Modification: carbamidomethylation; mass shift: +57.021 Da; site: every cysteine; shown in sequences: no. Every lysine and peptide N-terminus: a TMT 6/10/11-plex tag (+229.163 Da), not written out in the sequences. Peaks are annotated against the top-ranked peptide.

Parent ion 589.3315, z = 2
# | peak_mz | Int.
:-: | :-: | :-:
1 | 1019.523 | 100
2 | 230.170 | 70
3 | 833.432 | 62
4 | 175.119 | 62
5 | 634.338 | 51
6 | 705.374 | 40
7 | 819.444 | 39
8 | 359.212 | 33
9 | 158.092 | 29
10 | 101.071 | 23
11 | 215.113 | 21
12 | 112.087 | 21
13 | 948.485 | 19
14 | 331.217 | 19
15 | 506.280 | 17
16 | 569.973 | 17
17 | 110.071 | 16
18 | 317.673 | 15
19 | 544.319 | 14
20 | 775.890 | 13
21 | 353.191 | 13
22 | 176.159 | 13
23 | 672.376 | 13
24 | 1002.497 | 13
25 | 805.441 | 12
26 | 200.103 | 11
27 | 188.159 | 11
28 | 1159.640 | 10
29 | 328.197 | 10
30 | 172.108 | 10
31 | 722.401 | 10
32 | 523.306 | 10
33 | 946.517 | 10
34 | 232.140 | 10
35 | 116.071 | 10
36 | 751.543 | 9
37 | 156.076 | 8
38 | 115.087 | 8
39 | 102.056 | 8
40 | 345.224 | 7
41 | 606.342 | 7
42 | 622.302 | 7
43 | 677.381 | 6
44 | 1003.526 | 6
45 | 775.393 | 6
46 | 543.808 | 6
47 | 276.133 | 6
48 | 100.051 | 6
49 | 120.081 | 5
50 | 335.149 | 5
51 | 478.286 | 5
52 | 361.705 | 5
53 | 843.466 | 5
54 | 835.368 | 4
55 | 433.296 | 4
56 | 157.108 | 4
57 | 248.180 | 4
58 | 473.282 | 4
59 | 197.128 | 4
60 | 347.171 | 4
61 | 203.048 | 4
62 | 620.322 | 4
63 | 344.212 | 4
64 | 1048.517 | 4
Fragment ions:
230.170 → intact tag
833.432 → b5
175.119 → y1
634.338 → b3
705.374 → b4
819.444 → y7
359.212 → b1
158.092 → y1-NH3
101.071 → immonium Q
215.113 → y2-NH3
112.087 → immonium R-NH3
331.217 → a1
506.280 → b2
544.319 → y5
672.376 → y6
805.441 → a5
200.103 → QA internal
328.197 → y3-NH3
172.108 → QA-CO internal
946.517 → b6
232.140 → y2
102.056 → immonium E
345.224 → y3
606.342 → a3
677.381 → a4
276.133 → FQ internal
120.081 → immonium F
478.286 → a2
157.108 → y1-H2O
473.282 → y4
347.171 → FQA internal
Putative peptide: EFQAQIGR
ID confidence: secure
PTMs: only the fixed ones | Chemical formula: C49[13C]4H85N14[15N]O15 | Theoretical neutral mass: 1176.6454 Da | Precursor error: +2.6 ppm | Backbone bonds with an ion: 7 of 7 | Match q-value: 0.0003 | Protein's organism: Nematostella vectensis | Neutral mass: 1176.648 Da

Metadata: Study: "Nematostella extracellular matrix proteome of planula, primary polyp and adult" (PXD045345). Species of origin: Nematostella vectensis. The sample: material: decellularized mesoglea (extracellular matrix). Protein cleavage by trypsin. Data acquired on Q Exactive.